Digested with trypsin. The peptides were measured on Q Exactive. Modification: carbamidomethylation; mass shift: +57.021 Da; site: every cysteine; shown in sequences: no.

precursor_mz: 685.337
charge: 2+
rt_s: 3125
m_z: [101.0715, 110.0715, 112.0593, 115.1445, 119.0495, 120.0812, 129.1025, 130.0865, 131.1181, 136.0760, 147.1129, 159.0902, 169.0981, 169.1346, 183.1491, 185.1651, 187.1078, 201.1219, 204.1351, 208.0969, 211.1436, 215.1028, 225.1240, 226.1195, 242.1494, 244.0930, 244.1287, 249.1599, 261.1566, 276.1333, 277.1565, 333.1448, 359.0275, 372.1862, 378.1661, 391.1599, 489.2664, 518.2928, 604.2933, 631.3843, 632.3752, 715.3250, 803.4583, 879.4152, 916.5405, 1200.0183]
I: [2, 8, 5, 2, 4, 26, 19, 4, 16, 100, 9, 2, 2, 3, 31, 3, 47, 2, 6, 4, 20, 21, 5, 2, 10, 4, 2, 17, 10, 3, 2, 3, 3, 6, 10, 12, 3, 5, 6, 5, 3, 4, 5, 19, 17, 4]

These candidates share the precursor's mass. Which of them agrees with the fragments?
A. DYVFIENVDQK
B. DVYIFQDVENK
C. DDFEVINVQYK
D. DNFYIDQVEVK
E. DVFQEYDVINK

B, DVYIFQDVENK.

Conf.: secure
Interpreted peaks: imm(Q) at 101.0715 | imm(F) at 120.0812 | y1-H2O at 129.1025 | y1-NH3 at 130.0865 | imm(Y) at 136.0760 | y1 at 147.1129 | a2 at 187.1078 | b2 at 215.1028 | QD internal at 244.0930 | y2-NH3 at 244.1287 | YI-CO internal at 249.1599 | y2 at 261.1566 | FQ internal at 276.1333 | YI internal at 277.1565 | y3-H2O at 372.1862 | b3 at 378.1661 | FQD internal at 391.1599 | y4 at 489.2664 | y5 at 604.2933 | y6-NH3 at 715.3250 | y7 at 879.4152